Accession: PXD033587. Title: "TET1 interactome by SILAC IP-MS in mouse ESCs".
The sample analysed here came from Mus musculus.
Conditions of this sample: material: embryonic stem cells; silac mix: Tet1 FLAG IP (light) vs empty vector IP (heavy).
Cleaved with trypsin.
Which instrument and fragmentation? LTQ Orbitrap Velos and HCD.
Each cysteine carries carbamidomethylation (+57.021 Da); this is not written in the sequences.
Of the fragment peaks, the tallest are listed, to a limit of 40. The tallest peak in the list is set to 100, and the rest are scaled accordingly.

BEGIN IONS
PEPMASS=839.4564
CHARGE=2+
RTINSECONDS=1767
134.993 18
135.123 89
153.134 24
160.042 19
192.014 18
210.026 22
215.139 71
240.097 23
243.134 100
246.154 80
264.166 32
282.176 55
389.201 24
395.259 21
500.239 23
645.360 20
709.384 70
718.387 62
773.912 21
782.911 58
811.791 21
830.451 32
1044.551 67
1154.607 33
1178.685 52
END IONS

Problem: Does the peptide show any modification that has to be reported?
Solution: Yes, specifically a heavy SILAC label on K5, a heavy SILAC label on K9 and a heavy SILAC label on K13.

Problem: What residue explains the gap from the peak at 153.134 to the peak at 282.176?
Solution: The match is glutamate (E): gap 129.042, residue mass 129.043.

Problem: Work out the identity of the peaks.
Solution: y1-H2O (135.123), y1 (153.134), a2 (215.139), b2 (243.134), y2-H2O (264.166), y2 (282.176), y3 (395.259), b4 (500.239), y10-NH3^2+ (645.360), y11-H2O^2+ (709.384), y11^2+ (718.387), y12-H2O^2+ (773.912), y12^2+ (782.911), p-H2O^2+ (830.451), y8 (1044.551), b9 (1154.607), y9 (1178.685)

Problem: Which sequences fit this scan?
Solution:
1. IEEQK[+6.0201]EEQK[+6.0201]ELEK[+6.0201]: 99%